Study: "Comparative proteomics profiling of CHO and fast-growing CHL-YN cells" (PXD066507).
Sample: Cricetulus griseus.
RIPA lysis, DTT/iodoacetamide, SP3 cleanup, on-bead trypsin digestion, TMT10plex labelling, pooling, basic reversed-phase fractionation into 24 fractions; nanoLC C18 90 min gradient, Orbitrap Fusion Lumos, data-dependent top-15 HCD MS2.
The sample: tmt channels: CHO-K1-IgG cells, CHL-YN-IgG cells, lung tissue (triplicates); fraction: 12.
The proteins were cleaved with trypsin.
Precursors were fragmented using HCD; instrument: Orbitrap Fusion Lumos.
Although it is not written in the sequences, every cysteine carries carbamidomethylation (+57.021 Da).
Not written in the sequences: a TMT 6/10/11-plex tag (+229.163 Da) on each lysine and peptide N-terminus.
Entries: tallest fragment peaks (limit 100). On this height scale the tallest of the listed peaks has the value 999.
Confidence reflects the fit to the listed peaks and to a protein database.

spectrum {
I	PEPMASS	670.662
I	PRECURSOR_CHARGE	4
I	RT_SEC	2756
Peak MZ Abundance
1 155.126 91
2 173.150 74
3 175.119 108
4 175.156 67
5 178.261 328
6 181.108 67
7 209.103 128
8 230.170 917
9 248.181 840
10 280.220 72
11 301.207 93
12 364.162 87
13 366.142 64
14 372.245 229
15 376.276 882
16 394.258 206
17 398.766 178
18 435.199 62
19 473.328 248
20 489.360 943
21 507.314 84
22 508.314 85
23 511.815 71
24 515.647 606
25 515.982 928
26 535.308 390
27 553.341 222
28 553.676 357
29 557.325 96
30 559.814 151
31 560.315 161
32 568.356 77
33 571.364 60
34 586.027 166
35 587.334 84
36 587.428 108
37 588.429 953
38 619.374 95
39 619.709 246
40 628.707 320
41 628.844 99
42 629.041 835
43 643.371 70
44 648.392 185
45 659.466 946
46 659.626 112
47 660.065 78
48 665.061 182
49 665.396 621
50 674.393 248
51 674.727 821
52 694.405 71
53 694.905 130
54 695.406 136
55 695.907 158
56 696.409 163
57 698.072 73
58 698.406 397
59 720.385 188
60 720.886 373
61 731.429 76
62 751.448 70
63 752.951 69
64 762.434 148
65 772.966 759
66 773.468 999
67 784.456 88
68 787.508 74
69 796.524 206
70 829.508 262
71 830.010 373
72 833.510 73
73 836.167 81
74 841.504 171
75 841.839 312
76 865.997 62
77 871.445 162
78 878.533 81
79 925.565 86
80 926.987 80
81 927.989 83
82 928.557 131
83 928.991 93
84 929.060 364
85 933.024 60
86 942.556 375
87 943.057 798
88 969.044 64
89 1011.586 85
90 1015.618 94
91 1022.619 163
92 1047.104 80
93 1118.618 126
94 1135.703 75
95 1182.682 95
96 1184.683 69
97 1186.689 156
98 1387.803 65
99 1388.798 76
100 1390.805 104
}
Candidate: KAEVEGKDLPEHAVLK
Certainty: confident
Cleavages seen: 12 of 15; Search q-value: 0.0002
Peak labels:
230.170,whole tag
364.162,int(PEH)
376.276,y1
394.258,b3^2+
398.766,y5^2+
435.199,int(PEHA)
489.360,y2
508.314,b5^2+
511.815,y7^2+
515.647,b8^3+
515.982,b8^3+ 13C
553.341,b9^3+
553.676,b9^3+ 13C
568.356,y8^2+
587.428,b1
588.429,y3
628.707,b11^3+
659.466,y4
674.393,b12^3+
674.727,y14^3+
698.072,b13^3+
698.406,y15^3+
772.966,b8^2+
773.468,b8^2+ 13C
787.508,b3
796.524,y5
829.508,b9^2+
830.010,b9^2+ 13C
925.565,y6
942.556,b11^2+
943.057,b11^2+ 13C
1011.586,y14^2+
1015.618,b5
1022.619,y7
1047.104,y15^2+
1135.703,y8